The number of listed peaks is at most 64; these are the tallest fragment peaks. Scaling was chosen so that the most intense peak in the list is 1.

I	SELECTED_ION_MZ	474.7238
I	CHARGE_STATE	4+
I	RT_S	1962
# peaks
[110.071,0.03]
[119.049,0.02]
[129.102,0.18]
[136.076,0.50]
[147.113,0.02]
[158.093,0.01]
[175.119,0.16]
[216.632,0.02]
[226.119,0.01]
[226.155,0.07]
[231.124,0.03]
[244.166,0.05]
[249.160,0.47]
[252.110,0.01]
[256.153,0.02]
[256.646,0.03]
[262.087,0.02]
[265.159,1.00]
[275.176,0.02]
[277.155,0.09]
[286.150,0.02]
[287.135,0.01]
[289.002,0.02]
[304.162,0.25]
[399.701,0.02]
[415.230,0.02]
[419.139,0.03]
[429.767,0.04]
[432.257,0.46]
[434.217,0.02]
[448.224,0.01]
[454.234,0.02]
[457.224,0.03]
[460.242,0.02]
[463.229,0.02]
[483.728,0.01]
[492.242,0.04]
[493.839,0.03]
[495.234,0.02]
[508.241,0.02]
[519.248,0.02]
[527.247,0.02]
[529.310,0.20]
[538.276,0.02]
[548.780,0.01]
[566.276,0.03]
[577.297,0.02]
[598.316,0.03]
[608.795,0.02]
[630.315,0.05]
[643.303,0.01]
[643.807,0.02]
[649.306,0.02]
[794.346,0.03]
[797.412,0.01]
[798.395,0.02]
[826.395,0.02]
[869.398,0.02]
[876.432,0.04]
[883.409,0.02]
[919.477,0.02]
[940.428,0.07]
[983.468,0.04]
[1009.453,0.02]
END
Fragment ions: y1 175.119 | y2 304.162 | y3 432.257 | y3++ 216.632 | y4 529.310 | y4++ 265.159 | y7 794.346 | b2 277.155 | b8++ 495.234 | b11++ 608.795 | y1-NH3 158.093 | y2-H2O 286.150 | y2-NH3 287.135 | y3-NH3 415.230 | y4-H2O++ 256.153 | y4-NH3++ 256.646 | a2 249.160 | int PK 226.155 | int HN 252.110 | int NM[Oxidation] 262.087 | imm(H) 110.071 | imm(Y) 136.076
Best candidate: YIADKHNM[Oxidation]LGGC[Trioxidation]PKER, 90%
Modifications: oxidation on M8 and trioxidation on C12 | Calculated monoisotopic mass: 1894.8666 Da | Explained intensity: 75% | Protein: Glutathione S-transferase class-mu 26 kDa isozyme (P08515) | Position in protein: 74-89 | Order taken from the database: Y1-I2, A3-M8

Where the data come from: Biological source: Homo sapiens. The sample was digested using trypsin. Peptides were fragmented with HCD and the spectra were recorded on Orbitrap Fusion Lumos.